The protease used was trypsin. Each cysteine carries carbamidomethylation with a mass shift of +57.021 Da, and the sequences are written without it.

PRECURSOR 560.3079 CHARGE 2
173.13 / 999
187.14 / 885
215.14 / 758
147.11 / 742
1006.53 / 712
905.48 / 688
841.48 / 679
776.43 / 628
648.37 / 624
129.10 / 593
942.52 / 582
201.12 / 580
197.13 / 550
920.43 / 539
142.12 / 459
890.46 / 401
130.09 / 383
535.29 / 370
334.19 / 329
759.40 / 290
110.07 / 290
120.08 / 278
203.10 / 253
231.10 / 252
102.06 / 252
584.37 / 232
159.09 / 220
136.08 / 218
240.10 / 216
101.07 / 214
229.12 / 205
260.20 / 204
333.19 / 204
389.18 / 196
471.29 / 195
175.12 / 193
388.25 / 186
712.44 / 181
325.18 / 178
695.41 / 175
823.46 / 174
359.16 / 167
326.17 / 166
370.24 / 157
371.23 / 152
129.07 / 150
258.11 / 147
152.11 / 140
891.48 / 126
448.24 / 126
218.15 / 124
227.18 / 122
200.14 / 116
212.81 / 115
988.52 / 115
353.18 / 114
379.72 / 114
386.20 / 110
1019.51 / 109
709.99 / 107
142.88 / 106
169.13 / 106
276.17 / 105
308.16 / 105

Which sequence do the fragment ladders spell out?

The precursor m/z of 560.3079 at charge 2+ translates to a neutral mass of 1118.601 Da.

y series | from C-terminus | start H2O + H+ (19.018):
y1 147.11: +128.09 = K
y2 260.20: +113.09 = L/I
y3 388.25: +128.05 = Q
y4 535.29: +147.04 = M(+15.99)
y5 648.37: +113.08 = L/I
y6 776.43: +128.06 = Q
y7 905.48: +129.05 = E
y8 1006.53: +101.05 = T
Final y -> MH+: 113.08 = L/I

Match: ITEQLM(+15.99)QLK, calculated mass 1118.601 Da. Telling L from I takes more than these masses.

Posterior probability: 99%
Matched peaks:
a2+	187.14
b2+	215.14
y1+	147.11
y8+	1006.53
y7+	905.48
y7-CH4SO+	841.48
y6+	776.43
y5+	648.37
y1-H2O+	129.10
y8-CH4SO+	942.52
b2-H2O+	197.13
y1-NH3+	130.09
y4+	535.29
y6-NH3+	759.40
E immonium	102.06
Q immonium	101.07
y2+	260.20
QLM(+15.99) internal	389.18
y4-CH4SO+	471.29
y3+	388.25
y6-CH4SO+	712.44
TEQ internal	359.16
b3-H2O+	326.17
y3-H2O+	370.24
y3-NH3+	371.23
y8-H2O+	988.52